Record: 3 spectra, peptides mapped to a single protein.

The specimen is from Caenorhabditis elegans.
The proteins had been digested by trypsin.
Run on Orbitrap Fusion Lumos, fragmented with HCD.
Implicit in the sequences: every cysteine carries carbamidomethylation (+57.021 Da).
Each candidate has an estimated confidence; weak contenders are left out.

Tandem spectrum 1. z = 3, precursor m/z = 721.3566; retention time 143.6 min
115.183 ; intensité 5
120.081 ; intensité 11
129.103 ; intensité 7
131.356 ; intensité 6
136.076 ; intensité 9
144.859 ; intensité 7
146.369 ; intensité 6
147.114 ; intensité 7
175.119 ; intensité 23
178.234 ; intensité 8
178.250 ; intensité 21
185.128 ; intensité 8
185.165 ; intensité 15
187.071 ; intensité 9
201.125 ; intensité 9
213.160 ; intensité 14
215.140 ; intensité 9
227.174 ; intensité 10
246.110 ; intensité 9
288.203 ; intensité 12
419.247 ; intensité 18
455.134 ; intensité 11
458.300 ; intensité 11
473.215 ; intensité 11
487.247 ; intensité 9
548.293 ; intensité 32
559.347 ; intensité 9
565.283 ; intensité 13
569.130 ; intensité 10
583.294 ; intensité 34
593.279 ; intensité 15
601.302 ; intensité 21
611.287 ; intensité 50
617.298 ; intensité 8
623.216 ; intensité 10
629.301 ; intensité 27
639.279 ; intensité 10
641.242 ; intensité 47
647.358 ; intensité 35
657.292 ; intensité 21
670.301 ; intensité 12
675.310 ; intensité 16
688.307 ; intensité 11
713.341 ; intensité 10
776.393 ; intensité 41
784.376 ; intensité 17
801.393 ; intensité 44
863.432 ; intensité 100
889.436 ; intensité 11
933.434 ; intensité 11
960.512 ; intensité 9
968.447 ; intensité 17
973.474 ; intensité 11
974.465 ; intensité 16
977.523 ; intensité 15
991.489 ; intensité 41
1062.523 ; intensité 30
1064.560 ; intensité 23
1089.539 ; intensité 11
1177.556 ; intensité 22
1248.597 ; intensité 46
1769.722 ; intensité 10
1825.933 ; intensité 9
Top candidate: ISQWTNAIADAQSEVEMLR
Confidence in the match: 0.99
Fragment ions: {"y1": 175.119, "AI internal": 185.128, "AD internal": 187.071, "b2": 201.125, "y2": 288.203, "y3": 419.247, "WTNA internal": 473.215, "y8-H2O(2+)": 487.247, "y4": 548.293, "y5": 647.358, "y6": 776.393, "b7-NH3": 784.376, "b7": 801.393, "y7": 863.432, "y8-H2O": 973.474, "y8-NH3": 974.465, "y8": 991.489, "y9": 1062.523, "y10": 1177.556, "y11": 1248.597}

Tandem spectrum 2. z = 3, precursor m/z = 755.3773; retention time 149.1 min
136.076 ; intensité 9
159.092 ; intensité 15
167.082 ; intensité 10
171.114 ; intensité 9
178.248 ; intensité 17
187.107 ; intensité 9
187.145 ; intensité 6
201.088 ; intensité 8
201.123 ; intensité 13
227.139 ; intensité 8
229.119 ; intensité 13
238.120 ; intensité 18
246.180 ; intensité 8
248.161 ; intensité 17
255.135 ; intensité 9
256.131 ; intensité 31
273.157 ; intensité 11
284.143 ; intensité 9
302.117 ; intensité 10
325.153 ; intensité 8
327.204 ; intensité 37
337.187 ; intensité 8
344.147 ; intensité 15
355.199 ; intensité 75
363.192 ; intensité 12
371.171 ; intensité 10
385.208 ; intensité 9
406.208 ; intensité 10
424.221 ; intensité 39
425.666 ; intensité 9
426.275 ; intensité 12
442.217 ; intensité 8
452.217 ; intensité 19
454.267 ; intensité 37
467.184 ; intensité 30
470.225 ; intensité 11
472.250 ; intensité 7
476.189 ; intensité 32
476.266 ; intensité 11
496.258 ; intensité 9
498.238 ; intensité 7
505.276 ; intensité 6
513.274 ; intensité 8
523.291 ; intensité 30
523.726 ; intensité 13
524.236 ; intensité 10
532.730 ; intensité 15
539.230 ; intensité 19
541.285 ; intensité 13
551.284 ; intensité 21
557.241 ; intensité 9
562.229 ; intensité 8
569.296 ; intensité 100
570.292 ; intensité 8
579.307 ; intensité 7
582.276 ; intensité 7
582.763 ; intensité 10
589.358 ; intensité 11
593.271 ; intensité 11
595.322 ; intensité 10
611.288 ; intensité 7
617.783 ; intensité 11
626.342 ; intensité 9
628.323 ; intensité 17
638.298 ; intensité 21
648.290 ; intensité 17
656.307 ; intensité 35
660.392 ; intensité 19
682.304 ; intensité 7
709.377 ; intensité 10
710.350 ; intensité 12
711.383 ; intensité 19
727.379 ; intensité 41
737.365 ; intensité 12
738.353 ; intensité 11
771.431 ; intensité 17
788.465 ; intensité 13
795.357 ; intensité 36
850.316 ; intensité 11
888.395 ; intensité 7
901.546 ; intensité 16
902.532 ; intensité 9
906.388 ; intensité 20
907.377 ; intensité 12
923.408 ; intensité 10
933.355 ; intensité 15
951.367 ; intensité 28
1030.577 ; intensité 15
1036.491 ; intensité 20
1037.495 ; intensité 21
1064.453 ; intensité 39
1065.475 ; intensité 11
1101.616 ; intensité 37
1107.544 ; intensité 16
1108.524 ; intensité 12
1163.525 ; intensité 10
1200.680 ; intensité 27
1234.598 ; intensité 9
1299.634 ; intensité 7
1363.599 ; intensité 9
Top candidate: M(+15.99)REECQTLVAELQALLDTK
Confidence in the match: 0.99
Fragment ions: {"y2": 248.161, "y3": 363.192, "b6(2+)": 425.666, "LQAL internal": 426.275, "b7-H2O(2+)": 467.184, "b7(2+)": 476.189, "y4": 476.266, "b8-H2O(2+)": 523.726, "b8(2+)": 532.730, "b4": 562.229, "y5": 589.358, "b10(2+)": 617.783, "y6": 660.392, "b11(2+)": 682.304, "y7-NH3": 771.431, "y7": 788.465, "b6": 850.316, "y8": 901.546, "b7-H2O": 933.355, "b7": 951.367, "y9": 1030.577, "b8": 1064.453, "y10": 1101.616, "b9": 1163.525, "y11": 1200.680, "b11": 1363.599}
Probable second peptide in the scan: VEDVTQSVANLALQFGDDDVK, charge 3, m/z 755.04; its peaks: b2 229.119, y2 246.180, b3 344.147, y6 648.290, y7 795.357, y8 923.408, y9 1036.491

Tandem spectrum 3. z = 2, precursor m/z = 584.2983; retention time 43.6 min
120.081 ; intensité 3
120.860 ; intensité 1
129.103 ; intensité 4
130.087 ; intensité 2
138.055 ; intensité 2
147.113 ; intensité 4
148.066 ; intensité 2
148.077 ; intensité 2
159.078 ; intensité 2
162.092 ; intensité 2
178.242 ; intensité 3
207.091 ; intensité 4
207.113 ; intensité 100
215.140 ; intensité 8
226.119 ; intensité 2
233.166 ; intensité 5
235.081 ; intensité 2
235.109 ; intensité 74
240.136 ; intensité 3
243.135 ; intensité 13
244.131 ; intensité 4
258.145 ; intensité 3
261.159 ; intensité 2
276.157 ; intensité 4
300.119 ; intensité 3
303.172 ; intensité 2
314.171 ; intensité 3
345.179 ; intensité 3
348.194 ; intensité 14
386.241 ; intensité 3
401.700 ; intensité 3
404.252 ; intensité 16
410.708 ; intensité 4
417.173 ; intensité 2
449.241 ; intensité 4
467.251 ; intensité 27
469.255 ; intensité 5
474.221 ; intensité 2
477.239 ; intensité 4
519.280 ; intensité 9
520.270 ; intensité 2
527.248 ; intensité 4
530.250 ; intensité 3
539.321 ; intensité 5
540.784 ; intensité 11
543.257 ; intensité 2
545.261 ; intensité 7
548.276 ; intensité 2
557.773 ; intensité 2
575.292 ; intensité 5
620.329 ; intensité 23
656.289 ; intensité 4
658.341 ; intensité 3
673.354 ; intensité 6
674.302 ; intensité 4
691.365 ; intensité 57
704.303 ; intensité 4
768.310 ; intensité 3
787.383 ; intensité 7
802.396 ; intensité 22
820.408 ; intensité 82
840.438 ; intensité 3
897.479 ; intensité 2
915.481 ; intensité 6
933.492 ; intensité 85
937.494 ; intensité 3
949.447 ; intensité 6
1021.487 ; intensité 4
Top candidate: SFLEATDKEK
Confidence in the match: 0.99
Fragment ions: {"F immonium": 120.081, "y1-H2O": 129.103, "y1-NH3": 130.087, "y1": 147.113, "a2": 207.113, "LE-CO internal": 215.140, "FL-CO internal": 233.166, "b2": 235.109, "LE internal": 243.135, "DK internal": 244.131, "y2-H2O": 258.145, "FL internal": 261.159, "y2": 276.157, "LEA internal": 314.171, "TDK internal": 345.179, "b3": 348.194, "y3-H2O": 386.241, "y7-H2O(2+)": 401.700, "y3": 404.252, "y7(2+)": 410.708, "a4": 449.241, "y8(2+)": 467.251, "TDKE internal": 474.221, "b4": 477.239, "y4": 519.280, "y9(2+)": 540.784, "b5": 548.276, "prec-H2O(2+)": 575.292, "y5": 620.329, "y6-H2O": 673.354, "y6": 691.365, "y7-H2O": 802.396, "y7": 820.408, "y8-H2O": 915.481, "y8": 933.492, "b9": 1021.487}

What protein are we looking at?
Intermediate filament protein ifb-1 (ifb-1, Q19289).

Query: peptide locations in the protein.
SFLEATDKEK (73-82), ISQWTNAIADAQSEVEMLR (184-202), MREECQTLVAELQALLDTK (394-412).

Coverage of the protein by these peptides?
48 of the 589 residues, or 8%.